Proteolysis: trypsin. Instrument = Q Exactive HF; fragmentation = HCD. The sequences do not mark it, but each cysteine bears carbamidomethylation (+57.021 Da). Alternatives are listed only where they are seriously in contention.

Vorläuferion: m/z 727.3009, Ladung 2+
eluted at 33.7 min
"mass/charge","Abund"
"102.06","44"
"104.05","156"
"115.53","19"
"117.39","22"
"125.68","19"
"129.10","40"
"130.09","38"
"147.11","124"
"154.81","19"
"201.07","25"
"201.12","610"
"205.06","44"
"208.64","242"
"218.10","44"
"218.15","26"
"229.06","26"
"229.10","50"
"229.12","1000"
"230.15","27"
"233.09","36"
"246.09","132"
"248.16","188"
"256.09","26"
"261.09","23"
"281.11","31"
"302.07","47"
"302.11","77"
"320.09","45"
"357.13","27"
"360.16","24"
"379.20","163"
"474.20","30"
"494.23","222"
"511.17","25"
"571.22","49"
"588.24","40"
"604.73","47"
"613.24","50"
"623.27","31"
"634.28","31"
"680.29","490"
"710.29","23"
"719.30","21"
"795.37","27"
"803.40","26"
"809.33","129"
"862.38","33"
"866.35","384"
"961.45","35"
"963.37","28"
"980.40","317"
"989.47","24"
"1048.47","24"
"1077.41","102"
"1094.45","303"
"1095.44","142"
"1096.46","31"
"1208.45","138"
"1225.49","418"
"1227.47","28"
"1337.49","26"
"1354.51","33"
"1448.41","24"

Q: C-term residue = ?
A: K = lysine.

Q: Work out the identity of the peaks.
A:
102.06,immonium E
104.05,immonium M
129.10,y1-H2O
130.09,y1-NH3
147.11,y1
201.12,a2
218.10,int(MN-CO)
229.12,b2
230.15,y2-H2O
233.09,int(MT)
246.09,int(MN)
248.16,y2
261.09,int(EM)
360.16,b3
379.20,y3
474.20,b4
494.23,y4
571.22,b5-NH3
588.24,b5
604.73,y11-NH3 2+
613.24,y11 2+
623.27,y5
680.29,y6
809.33,y7
866.35,y8
963.37,y9-NH3
980.40,y9
1077.41,y10-NH3
1094.45,y10
1208.45,y11-NH3
1225.49,y11
1337.49,y12-NH3
1354.51,y12

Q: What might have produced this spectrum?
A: VEMNNGEGEDMTK - very strong